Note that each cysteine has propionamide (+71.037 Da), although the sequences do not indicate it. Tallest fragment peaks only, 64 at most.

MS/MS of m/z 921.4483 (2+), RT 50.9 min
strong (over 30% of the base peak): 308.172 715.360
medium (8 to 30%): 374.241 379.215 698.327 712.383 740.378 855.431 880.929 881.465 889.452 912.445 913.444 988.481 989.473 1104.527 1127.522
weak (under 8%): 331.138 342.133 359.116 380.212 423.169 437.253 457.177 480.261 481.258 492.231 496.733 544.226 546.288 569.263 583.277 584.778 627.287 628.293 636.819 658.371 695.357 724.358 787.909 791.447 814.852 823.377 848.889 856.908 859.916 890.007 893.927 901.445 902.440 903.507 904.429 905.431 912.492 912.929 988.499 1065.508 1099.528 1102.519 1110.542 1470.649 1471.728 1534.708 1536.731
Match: GHLATM[Oxidation]LNSWPEDNIK
Estimated confidence: 99%
Other contenders: -
Neutral mass: 1840.882 Da
Fragment ions: [(308.17, "b3"), (342.13, "PED internal"), (374.24, "y3"), (379.22, "b4"), (480.26, "b5"), (627.29, "b6"), (698.33, "y6-NH3"), (712.38, "a7"), (715.36, "y6"), (740.38, "b7"), (889.45, "parent-CH4SO++"), (901.45, "y7"), (912.45, "parent-H2O++"), (912.93, "parent-NH3++"), (988.48, "y8"), (1102.52, "y9"), (1127.52, "b10"), (1534.71, "y13")]

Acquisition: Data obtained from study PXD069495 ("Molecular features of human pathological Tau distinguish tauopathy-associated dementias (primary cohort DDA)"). Species of origin: Homo sapiens. The sample: material: cerebral cortex; clinical group: chronic traumatic encephalopathy; extract: sarkosyl-insoluble fraction. The digestion used trypsin. Data were collected on timsTOF Pro.